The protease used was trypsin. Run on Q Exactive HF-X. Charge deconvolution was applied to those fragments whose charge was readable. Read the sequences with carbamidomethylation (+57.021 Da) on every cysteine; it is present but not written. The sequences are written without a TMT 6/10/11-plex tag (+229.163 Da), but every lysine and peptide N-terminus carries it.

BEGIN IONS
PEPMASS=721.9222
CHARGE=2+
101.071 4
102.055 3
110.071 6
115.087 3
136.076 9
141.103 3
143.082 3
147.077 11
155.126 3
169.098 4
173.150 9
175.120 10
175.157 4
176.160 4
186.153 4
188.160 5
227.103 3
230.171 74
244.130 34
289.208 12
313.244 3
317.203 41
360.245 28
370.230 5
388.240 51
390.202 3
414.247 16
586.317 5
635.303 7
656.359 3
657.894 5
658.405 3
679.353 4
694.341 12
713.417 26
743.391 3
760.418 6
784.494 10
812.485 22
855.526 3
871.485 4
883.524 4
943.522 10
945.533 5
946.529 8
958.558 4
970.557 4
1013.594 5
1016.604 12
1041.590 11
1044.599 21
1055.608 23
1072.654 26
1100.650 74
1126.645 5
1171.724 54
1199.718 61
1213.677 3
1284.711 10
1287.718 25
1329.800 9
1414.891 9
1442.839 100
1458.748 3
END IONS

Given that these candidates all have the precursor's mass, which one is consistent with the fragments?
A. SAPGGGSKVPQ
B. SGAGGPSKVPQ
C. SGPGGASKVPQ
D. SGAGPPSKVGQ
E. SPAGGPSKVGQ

Choose A, SAPGGGSKVPQ. b and y ions with a match: 11 for A, 8 for B, 8 for C, 3 for D and 5 for E.

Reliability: 99%
Fragment ions: 101.071 [immonium Q], 141.103 [int(AP-CO)], 147.077 [y1], 169.098 [int(AP)], 227.103 [y2-NH3], 230.171 [cleaved tag], 244.130 [y2], 289.208 [a1], 317.203 [b1], 360.245 [a2], 370.230 [b2-H2O], 388.240 [b2], 414.247 [y6-NH3++], 656.359 [b6], 713.417 [p-NH3++], 743.391 [b7], 883.524 [y7-H2O], 958.558 [y8], 1055.608 [y9], 1072.654 [a8], 1100.650 [b8], 1126.645 [y10], 1171.724 [a9], 1199.718 [b9], 1442.839 [p]